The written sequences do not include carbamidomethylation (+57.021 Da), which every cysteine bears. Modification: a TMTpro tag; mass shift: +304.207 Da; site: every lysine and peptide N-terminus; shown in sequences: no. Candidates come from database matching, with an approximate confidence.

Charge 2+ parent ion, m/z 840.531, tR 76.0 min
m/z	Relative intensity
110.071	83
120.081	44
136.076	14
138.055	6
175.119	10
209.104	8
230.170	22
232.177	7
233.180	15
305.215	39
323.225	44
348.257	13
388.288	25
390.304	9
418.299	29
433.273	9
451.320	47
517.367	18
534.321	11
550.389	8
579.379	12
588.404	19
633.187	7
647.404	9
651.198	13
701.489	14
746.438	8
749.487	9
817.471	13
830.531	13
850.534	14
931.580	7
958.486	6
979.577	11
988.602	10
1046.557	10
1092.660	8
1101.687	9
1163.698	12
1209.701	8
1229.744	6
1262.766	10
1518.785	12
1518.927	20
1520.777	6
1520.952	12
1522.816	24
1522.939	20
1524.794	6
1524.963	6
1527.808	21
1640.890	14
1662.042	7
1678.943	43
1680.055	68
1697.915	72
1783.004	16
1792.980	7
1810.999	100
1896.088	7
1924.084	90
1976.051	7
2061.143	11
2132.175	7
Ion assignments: y1 = 451.320 | y2 = 579.379 | y4 = 749.487 | y5 = 850.534 | y6 = 979.577 | y7 = 1092.660 | y8 = 1163.698 | y9 = 1262.766 | b1 = 418.299 | b2 = 517.367 | b3 = 588.404 | b4 = 701.489 | b5 = 830.531 | b6 = 931.580 | b7 = 988.602 | b8 = 1101.687 | b9 = 1229.744 | a1 = 390.304 | precursor = 1680.055 | tag ion = 305.215
Potential peptides:
- LVALETGIQK (99%)
Mods: only the fixed ones; Molecular formula: C64[13C]14H136N14[15N]4O21; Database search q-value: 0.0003; Protein match: Pleckstrin homology-like domain family B member 1 (Phldb1, Q63312); Protein positions: 277-286; Observed mass: 1679.047 Da

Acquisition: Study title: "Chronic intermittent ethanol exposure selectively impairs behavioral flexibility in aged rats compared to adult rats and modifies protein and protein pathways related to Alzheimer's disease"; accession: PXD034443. Sampled organism(s): Rattus norvegicus. Recorded for this sample: material: hippocampus; time: aged (70 weeks old at start); tmt mix: ethanol gavage and water gavage rats; fraction: 13. The protease used was trypsin. Mass spectrometer used: Q Exactive HF.